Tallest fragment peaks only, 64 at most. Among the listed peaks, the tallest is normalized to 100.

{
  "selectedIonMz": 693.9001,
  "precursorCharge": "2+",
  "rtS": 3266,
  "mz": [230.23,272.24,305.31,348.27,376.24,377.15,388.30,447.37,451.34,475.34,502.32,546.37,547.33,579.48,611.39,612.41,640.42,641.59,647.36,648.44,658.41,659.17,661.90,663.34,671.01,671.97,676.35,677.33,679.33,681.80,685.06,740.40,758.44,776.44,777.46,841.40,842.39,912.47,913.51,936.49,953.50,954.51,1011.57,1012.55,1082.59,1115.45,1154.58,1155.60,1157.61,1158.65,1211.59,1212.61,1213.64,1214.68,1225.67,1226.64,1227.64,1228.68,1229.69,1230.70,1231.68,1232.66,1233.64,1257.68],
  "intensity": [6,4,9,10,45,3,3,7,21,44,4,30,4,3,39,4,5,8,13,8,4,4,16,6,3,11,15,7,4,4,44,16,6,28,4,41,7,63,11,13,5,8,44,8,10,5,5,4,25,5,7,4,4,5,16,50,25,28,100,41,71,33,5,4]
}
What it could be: {"(+304.21)-AVATEC(+57.02)K(+304.21)": "very strong"}
Molecular formula: C47[13C]14H105N11[15N]4O18S | Bond coverage: 6 of 6 | Neutral mass: 1385.786 Da
Fragment matches:
451.34: y1
611.39: y2
740.40: y3
841.40: y4
912.47: y5
1011.57: y6
376.24: b1
475.34: b2
546.37: b3
647.36: b4
776.44: b5
936.49: b6
758.44: b5-H2O
348.27: a1
447.37: a2
685.06: p-H2O++
377.15: b1 iso1
547.33: b3 iso1
612.41: y2 iso1
777.46: b5 iso1
842.39: y4 iso1
913.51: y5 iso1
1012.55: y6 iso1

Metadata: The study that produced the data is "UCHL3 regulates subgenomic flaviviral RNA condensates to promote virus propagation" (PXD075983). Origin (species): Homo sapiens. Conditions of this sample: strain: HEK293; material: streptavidin pulldown of cell lysate; extract: biotinylated proteins (BASU proximity labelling, streptavidin enrichment); mixed conditions: ZIKV sfRNA-BoxB or control RNA motif, Zika virus or mock infection. Enzyme used for proteolysis: trypsin. How were the spectra acquired? On Q Exactive HF, using CID. Fragments were measured at unit resolution, so match them within 0.5 m/z.